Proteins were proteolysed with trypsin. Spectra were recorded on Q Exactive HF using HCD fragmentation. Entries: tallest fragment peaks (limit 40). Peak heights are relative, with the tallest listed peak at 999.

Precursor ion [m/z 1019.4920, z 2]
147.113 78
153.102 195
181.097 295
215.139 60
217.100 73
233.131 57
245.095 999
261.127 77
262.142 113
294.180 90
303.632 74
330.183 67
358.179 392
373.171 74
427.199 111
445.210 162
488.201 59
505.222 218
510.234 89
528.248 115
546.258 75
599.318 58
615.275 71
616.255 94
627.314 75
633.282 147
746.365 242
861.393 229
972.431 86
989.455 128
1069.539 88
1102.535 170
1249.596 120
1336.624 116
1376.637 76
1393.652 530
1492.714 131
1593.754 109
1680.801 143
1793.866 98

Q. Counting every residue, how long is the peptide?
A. 18 residues long.

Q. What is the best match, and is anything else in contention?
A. PM[Oxidation]LSTVGSFLQDLQNEDK
Chance of being right: 0.98

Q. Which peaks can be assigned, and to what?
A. 245.095 [b2], 1393.652 [y12], 358.179 [b3], 181.097 [b2-CH4SO], 746.365 [y6], 861.393 [y7], 505.222 [y4], 1102.535 [y9], 445.210 [b4], 633.282 [y5], 1680.801 [y15], 1492.714 [y13], 989.455 [y8], 1249.596 [y10], 1336.624 [y11], 528.248 [b5-H2O], 262.142 [y2], 427.199 [b4-H2O], 1593.754 [y14], 1793.866 [y16], 616.255 [y5-NH3], 294.180 [b3-CH4SO], 972.431 [y8-NH3], 147.113 [y1], 261.127 [int(M[Oxidation]L)], 1376.637 [y12-NH3], 546.258 [b5], 627.314 [b6-H2O], 373.171 [y3-H2O], 217.100 [a2], 615.275 [y5-H2O], 330.183 [a3], 488.201 [y4-NH3], 233.131 [int(M[Oxidation]L-CO)]

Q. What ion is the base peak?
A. You are looking at b2 at m/z 245.095, which corresponds to the first 2 residues (PM), charge 1+.

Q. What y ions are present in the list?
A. y1, y2, y4, y5, y6, y7, y8, y9, y10, y11, y12, y13, y14, y15 and y16.

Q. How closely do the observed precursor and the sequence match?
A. Against the calculated m/z of 1019.4935, the error is -1.5 ppm.